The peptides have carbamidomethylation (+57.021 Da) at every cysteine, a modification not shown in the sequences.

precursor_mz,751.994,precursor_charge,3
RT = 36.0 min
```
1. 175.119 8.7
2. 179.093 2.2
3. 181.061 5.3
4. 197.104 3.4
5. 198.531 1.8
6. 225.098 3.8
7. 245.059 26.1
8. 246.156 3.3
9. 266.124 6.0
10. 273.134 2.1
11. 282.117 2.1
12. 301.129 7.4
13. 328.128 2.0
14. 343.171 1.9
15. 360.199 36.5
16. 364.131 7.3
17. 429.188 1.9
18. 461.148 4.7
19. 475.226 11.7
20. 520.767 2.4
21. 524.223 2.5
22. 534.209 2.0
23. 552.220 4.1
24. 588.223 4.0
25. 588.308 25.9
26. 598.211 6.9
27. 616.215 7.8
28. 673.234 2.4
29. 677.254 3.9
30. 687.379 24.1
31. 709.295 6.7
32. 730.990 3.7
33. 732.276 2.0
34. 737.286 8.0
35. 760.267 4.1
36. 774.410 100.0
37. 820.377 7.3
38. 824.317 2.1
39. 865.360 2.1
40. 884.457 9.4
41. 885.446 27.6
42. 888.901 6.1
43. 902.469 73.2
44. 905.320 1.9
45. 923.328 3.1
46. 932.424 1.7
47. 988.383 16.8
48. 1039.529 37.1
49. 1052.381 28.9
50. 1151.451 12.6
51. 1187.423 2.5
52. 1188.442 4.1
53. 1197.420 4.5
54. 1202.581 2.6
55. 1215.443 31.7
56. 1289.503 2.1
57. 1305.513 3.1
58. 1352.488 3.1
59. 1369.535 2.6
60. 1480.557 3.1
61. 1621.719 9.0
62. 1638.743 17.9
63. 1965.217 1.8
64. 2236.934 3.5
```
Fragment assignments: y1 +R = 175.119; y2 +A = 246.156; y3 +N = 360.199; y4 +D = 475.226; y5 +I = 588.308; y6 +V = 687.379; y7 +S = 774.410; y8 +Q = 902.469; y9 +H = 1039.529; y10 +Y = 1202.581; y14 = 1638.743; b2 +M[Oxidation]N[Ammonia-loss] = 245.059; b5 +FSH = 616.215; b6 +G = 673.234; b7 +S = 760.267; b8 +Y = 923.328; b9 +E = 1052.381; b10 +Y = 1215.443; b11 +H = 1352.488; b12 +Q = 1480.557; y3-NH3 = 343.171; y8-H2O = 884.457; y8-NH3 = 885.446; y14-NH3 = 1621.719; b2-CH4SO = 181.061; b3-CH4SO = 328.128; b4-H2O = 461.148; b5-CH4SO = 552.220; b5-H2O = 598.211; b8-H2O = 905.320; b9-CH4SO = 988.383; b10-H2O = 1197.420; b12-NH3++ = 732.276; a3 = 364.131; a5 = 588.223; int(SH-CO) = 197.104; int(SH) = 225.098; int(HQ) = 266.124; int(YH-CO) = 273.134; int(SHG) = 282.117; int(YH) = 301.129; int(YHQ) = 429.188
Leading candidate: M[Oxidation]N[Ammonia-loss]FSHGSYEYHQSVIDNAR
Estimated confidence: favoured, 75%

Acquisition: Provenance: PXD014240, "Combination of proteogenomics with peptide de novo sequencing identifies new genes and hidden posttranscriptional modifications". Species sampled: Sordaria macrospora. Protease for the digest: trypsin.